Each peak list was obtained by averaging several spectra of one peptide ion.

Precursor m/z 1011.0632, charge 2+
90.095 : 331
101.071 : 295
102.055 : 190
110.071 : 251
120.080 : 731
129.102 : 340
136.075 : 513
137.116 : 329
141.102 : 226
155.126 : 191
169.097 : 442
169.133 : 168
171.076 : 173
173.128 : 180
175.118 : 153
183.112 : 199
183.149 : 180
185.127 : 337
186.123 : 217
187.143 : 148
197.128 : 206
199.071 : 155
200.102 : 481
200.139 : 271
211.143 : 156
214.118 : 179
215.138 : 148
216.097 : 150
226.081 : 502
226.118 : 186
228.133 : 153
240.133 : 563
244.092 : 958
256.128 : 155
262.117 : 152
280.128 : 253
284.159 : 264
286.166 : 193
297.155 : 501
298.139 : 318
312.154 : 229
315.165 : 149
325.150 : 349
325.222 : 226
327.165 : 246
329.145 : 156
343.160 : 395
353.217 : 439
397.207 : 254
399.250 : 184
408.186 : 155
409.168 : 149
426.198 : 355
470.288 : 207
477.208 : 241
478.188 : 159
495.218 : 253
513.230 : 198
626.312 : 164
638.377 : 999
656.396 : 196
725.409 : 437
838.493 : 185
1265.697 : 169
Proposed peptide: ENVTSIIGNGVVLSPAALMK[Label:13C(6)15N(2)] (90%)
Modified residues: a heavy SILAC label on K20 | Molecular formula: C82[13C]6H153N21[15N]2O28S | Theoretical neutral mass: 2020.1118 Da | Intensity explained: 42% | Bonds covered: 9 of 19 | Residues the ladder does not order: E1-N2, T4-V12, P15-A16
Explained peaks:
90.095 : 331 unassigned
101.071 : 295 unassigned
102.055 : 190 a1
110.071 : 251 unassigned
120.080 : 731 unassigned
129.102 : 340 unassigned
136.075 : 513 unassigned
137.116 : 329 y1-H2O
141.102 : 226 unassigned
155.126 : 191 y1
169.097 : 442 unassigned
169.133 : 168 unassigned
171.076 : 173 unassigned
173.128 : 180 unassigned
175.118 : 153 unassigned
183.112 : 199 unassigned
183.149 : 180 unassigned
185.127 : 337 unassigned
186.123 : 217 unassigned
187.143 : 148 unassigned
197.128 : 206 unassigned
199.071 : 155 unassigned
200.102 : 481 unassigned
200.139 : 271 unassigned
211.143 : 156 unassigned
214.118 : 179 unassigned
215.138 : 148 unassigned
216.097 : 150 a2
226.081 : 502 b2-H2O
226.118 : 186 unassigned
228.133 : 153 unassigned
240.133 : 563 internal-PAA
244.092 : 958 b2
256.128 : 155 internal-SPA
262.117 : 152 unassigned
280.128 : 253 unassigned
284.159 : 264 unassigned
286.166 : 193 y2
297.155 : 501 unassigned
298.139 : 318 unassigned
312.154 : 229 unassigned
315.165 : 149 a3
325.150 : 349 b3-H2O
325.222 : 226 unassigned
327.165 : 246 internal-SPAA
329.145 : 156 unassigned
343.160 : 395 b3
353.217 : 439 internal-PAAL
397.207 : 254 unassigned
399.250 : 184 y3
408.186 : 155 unassigned
409.168 : 149 unassigned
426.198 : 355 b4-H2O
470.288 : 207 y4
477.208 : 241 unassigned
478.188 : 159 unassigned
495.218 : 253 unassigned
513.230 : 198 b5-H2O
626.312 : 164 b6-H2O
638.377 : 999 y6
656.396 : 196 unassigned
725.409 : 437 y7
838.493 : 185 y8
1265.697 : 169 unassigned

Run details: Source organism: Escherichia coli. The technique used to fragment the peptides was HCD.